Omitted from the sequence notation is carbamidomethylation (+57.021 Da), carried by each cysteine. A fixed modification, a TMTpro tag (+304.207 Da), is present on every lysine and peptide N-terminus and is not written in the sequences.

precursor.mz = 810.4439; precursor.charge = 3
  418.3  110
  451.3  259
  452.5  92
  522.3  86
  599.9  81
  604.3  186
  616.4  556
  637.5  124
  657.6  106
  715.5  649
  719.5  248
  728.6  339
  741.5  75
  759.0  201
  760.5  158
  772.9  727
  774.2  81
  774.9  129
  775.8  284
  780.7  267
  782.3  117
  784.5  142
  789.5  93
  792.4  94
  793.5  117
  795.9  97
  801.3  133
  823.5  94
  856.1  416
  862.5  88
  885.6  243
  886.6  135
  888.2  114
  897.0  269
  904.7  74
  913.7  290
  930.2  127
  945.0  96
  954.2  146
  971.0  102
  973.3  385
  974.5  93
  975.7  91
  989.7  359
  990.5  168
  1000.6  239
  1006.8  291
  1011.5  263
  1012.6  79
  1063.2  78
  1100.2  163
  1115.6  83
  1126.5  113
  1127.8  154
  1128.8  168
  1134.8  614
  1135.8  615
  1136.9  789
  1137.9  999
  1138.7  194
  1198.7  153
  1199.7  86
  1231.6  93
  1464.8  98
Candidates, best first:
1. IADDKYN[+0.9840]DTFWK (confident, 99%)
Molecular formula: C94[13C]21H172N18[15N]6O32
Calculated mass: 2428.3096 Da
Mass error: +0.1 ppm
Matched intensity: 37%
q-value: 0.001
Species: Homo sapiens
Observed mass: 2428.310 Da
Residues whose order the peaks leave open: K5-Y6
Assignments: 418.3 (b1), 451.3 (y1), 452.5 (y1 iso1), 604.3 (b3), 637.5 (y2), 715.5 (b7²⁺), 719.5 (b4), 772.9 (b8²⁺), 784.5 (y3), 823.5 (b9²⁺), 856.1 (y8²⁺), 885.6 (y4), 886.6 (y4 iso1), 888.2 (b10-H2O²⁺), 897.0 (b10²⁺), 904.7 (y9-H2O²⁺), 913.7 (y9²⁺), 971.0 (y10²⁺), 989.7 (b11²⁺), 1000.6 (y5), 1006.8 (y11²⁺), 1115.6 (y6)

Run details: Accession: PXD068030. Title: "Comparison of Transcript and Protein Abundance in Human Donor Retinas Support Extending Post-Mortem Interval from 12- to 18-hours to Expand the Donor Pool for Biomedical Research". The sample was prepared from Homo sapiens. Recorded for this sample: material: retina (macular punch inferior to fovea); mixed in multiplex: post-mortem interval 12 h and 18 h, 7 donors; fraction: high pH fraction 29% acetonitrile. Protease for the digest: trypsin. The instrument in this experiment was Orbitrap Eclipse; ions were fragmented by CID. Fragment tolerance: 0.5 m/z.